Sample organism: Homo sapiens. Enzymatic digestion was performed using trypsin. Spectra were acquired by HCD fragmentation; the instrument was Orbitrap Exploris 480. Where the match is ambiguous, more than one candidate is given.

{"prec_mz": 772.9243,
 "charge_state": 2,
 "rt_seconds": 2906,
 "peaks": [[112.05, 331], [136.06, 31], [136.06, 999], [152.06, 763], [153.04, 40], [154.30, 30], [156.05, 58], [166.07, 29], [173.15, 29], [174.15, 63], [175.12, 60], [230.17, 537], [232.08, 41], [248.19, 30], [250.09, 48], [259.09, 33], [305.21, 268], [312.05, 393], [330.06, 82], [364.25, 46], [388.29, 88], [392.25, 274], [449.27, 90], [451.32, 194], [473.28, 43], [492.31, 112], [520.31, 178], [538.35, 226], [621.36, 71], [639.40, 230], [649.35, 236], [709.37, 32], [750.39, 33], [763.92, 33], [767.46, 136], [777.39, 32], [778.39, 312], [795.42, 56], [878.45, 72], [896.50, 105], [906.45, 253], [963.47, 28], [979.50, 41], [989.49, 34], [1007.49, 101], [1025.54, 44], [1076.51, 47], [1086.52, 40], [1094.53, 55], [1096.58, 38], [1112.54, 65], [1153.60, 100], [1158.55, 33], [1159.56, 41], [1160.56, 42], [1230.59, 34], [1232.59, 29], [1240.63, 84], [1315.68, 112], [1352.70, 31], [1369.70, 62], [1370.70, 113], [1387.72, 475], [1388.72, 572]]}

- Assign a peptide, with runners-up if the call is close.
  1) [+304.2071]-SGAEEQTSK[+304.2071] - 99%

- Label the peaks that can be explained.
  305.21,cleaved tag
364.25,a1
392.25,b1
449.27,b2
451.32,y1
492.31,a3
520.31,b3
538.35,y2
621.36,a4
639.40,y3
649.35,b4
750.39,a5
763.92,prec-18^2+
767.46,y4
778.39,b5
896.50,y5
906.45,b6
979.50,a7
989.49,b7-18
1007.49,b7
1025.54,y6
1076.51,b8-18
1094.53,b8
1096.58,y7
1153.60,y8

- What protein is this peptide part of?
  Trans-Golgi network integral membrane protein 2 (TGOLN2, O43493), residues 238 to 246.

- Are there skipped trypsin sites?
  No site was missed.

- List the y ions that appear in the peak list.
  y1, y2, y3, y4, y5, y6, y7 and y8.